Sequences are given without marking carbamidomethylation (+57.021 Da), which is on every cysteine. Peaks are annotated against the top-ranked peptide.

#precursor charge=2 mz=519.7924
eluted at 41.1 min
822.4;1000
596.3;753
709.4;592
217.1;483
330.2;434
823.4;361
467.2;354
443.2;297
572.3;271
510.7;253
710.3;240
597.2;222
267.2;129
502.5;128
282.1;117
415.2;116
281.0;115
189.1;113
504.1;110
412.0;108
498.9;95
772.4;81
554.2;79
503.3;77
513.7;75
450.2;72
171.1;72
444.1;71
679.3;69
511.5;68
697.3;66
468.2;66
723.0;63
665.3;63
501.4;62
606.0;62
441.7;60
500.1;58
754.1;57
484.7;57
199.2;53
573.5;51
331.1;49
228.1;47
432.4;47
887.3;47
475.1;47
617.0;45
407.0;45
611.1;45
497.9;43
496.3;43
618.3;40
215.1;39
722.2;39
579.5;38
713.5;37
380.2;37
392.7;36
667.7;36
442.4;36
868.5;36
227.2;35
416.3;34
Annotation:
| m/z | ion |
|---|---|
| 822.4 | y7 |
| 596.3 | y5 |
| 709.4 | y6 |
| 217.1 | b2 |
| 330.2 | b3 |
| 823.4 | y7 isotope |
| 467.2 | y4 |
| 443.2 | b4 |
| 572.3 | b5 |
| 510.7 | p-H2O++ |
| 710.3 | y6 isotope |
| 597.2 | y5 isotope |
| 267.2 | y2 |
| 415.2 | a4 |
| 189.1 | a2 |
| 412.0 | y7++ |
| 772.4 | b7 |
| 554.2 | b5-H2O |
| 450.2 | y4-NH3 |
| 444.1 | b4 isotope |
| 468.2 | y4 isotope |
| 380.2 | y3 |
| 868.5 | b8-H2O |
Peptide: SELLESLNK[+6.0201] [confident, 99%]
Elemental formula: C38[13C]6H77N11O17; Calculated mass: 1037.5700 Da; Bond coverage: 6 of 8; Residues the ladder does not order: S1-E2, N8-K9

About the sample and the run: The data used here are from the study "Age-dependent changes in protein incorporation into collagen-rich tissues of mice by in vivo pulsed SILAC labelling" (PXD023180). Sample: Mus musculus. The sample: treatment: pulsed SILAC heavy lysine diet. The peptides result from digestion with trypsin. The fragments were produced by CID. Expect fragment mass errors of up to 0.5 m/z.